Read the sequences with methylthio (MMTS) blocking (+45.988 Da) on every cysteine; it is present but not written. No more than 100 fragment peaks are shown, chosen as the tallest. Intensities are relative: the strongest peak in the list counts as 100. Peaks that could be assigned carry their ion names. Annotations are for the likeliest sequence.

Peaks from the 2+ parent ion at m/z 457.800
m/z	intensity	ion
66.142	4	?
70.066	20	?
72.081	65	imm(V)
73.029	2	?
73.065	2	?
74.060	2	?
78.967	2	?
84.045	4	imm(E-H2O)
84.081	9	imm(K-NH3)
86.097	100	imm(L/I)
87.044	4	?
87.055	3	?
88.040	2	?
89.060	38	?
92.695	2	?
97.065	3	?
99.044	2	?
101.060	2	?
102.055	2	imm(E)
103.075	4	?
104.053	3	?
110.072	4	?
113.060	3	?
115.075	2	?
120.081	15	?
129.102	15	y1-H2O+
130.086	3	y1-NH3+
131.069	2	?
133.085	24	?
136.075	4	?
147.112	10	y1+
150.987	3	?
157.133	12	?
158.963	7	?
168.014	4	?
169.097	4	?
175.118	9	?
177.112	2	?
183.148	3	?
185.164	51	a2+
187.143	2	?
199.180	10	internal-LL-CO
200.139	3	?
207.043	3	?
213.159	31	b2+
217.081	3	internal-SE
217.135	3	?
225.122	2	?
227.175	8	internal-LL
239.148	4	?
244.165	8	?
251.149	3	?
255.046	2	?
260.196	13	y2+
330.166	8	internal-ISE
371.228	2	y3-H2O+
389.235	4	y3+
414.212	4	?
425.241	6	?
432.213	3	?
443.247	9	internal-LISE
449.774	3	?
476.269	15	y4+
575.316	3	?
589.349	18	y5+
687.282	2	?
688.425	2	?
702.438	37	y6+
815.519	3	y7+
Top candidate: VLLISEIK - 0.99
Mods: none
Chemical formula: C43H79N9O12
Calculated mass: 913.5848 Da
From protein: Nucleolar complex protein 4 (NOC4, Q06512)
Species: Saccharomyces cerevisiae

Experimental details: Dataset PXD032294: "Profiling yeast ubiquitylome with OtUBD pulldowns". Organism(s): Saccharomyces cerevisiae. The sample: material: whole cell lysate, affinity pulldown eluate; medium: YPD; time: mid-exponential phase. Proteins were proteolysed with trypsin. Data acquired on Q Exactive.